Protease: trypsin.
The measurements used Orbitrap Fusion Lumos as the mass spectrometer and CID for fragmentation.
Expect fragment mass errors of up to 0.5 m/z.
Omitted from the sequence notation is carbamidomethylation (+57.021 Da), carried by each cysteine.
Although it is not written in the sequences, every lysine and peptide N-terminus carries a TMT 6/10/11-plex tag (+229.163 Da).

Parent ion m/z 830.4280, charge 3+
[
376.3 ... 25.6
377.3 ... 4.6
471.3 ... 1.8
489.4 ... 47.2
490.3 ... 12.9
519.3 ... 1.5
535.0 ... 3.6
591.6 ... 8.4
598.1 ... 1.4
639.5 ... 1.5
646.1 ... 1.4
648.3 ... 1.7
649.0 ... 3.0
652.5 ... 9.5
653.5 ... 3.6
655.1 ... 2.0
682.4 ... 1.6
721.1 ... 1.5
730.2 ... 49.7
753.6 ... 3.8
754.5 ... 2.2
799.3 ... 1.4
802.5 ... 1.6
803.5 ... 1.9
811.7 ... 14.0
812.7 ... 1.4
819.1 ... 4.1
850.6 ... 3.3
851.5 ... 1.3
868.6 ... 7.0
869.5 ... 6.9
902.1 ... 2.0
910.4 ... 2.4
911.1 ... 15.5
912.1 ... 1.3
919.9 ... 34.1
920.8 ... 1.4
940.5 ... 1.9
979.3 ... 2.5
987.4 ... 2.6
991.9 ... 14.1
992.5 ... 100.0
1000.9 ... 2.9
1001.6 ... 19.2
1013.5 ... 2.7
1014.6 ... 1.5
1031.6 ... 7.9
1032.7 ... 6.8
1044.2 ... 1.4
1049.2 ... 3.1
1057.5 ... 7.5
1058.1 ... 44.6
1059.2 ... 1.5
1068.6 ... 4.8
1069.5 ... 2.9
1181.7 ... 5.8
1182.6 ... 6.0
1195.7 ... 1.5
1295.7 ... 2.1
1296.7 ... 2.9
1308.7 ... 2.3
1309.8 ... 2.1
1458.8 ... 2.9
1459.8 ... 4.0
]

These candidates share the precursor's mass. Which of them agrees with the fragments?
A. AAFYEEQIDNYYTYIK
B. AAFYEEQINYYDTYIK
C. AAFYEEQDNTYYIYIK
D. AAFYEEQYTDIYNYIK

Which one? B, AAFYEEQINYYDTYIK. Matching b and y ions: 15 for A, 18 for B, 10 for C and 9 for D.

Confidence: secure, 99%
Fragment assignments: 376.3 y1 | 377.3 y1 isotope | 489.4 y2 | 490.3 y2 isotope | 591.6 b8++ | 652.5 y3 | 653.5 y3 isotope | 655.1 y8++ | 682.4 b4 | 730.2 b10++ | 753.6 y4 | 754.5 y4 isotope | 811.7 b11++ | 850.6 y5-H2O | 851.5 y5-H2O isotope | 868.6 y5 | 919.9 b13++ | 940.5 b6 | 991.9 b14-H2O++ | 1013.5 y6-H2O | 1014.6 y6-H2O isotope | 1031.6 y6 | 1068.6 b7 | 1069.5 b7 isotope | 1181.7 b8 | 1295.7 b9 | 1308.7 y8 | 1309.8 y8 isotope | 1458.8 b10